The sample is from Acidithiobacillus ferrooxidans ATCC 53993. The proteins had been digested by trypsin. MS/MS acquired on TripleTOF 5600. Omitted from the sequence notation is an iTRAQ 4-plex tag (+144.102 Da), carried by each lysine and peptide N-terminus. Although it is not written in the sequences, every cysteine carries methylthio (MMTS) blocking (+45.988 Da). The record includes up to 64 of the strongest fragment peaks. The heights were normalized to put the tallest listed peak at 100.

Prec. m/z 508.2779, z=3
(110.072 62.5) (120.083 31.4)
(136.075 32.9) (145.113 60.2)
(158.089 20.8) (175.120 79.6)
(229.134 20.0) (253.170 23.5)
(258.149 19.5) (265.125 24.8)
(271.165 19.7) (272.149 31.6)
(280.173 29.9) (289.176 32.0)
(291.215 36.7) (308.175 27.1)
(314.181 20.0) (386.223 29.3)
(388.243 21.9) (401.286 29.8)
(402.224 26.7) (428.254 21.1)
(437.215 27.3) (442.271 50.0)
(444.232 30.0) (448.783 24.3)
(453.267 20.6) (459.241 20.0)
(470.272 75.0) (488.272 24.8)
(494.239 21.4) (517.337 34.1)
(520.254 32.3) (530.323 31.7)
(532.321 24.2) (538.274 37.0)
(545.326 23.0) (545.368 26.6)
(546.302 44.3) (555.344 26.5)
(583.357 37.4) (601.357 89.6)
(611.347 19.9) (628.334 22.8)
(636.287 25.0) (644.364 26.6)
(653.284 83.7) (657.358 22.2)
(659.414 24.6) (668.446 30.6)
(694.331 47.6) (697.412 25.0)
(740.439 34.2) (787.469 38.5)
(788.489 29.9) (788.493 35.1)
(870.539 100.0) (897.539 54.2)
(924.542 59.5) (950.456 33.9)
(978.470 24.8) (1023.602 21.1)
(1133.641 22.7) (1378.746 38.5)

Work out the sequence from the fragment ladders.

Since the precursor at m/z 508.2779 has charge 3+, its neutral mass is 1521.812 Da.

y ions: C-terminus first, starting mass water plus a proton (19.018):
y1 175.120: +156.102 = R
y3 401.286: +226.166 = a gap consistent with L/I + L/I
y4 530.323: +129.037 = E
y5 601.357: +71.034 = A
y7 870.539: +269.182 = tentatively L/I + R, order unknown
Last y ion to MH+: 652.28 = an unresolved gap

Start at 1.007 (a proton) and follow the b series from the N-terminus:
b1 308.175: +307.168 = Y with the terminal +144.10
b2 437.215: +129.040 = E
b4 653.284: +216.069 = tentatively D + T, or E + S, order unknown

Result: YE(216.069 Da)(269.182 Da)AE(226.166 Da)R, incomplete where a mass is shown.

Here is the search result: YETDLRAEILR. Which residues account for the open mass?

- TD: calculated 216.075, observed 216.069
- LR: calculated 269.185, observed 269.182
- IL: calculated 226.168, observed 226.166
Whole peptide: calculated 1521.827 Da, measured 1521.812.

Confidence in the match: almost certain, 99%
Explained peaks: 175.120 (y1); 401.286 (y3); 530.323 (y4); 601.357 (y5); 870.539 (y7); 308.175 (b1); 437.215 (b2); 653.284 (b4); 158.089 (y1-NH3); 583.357 (y5-H2O); 740.439 (y6-NH3); 520.254 (b3-H2O); 280.173 (a1); 470.272 (int(LRAE)); 136.075 (imm Y)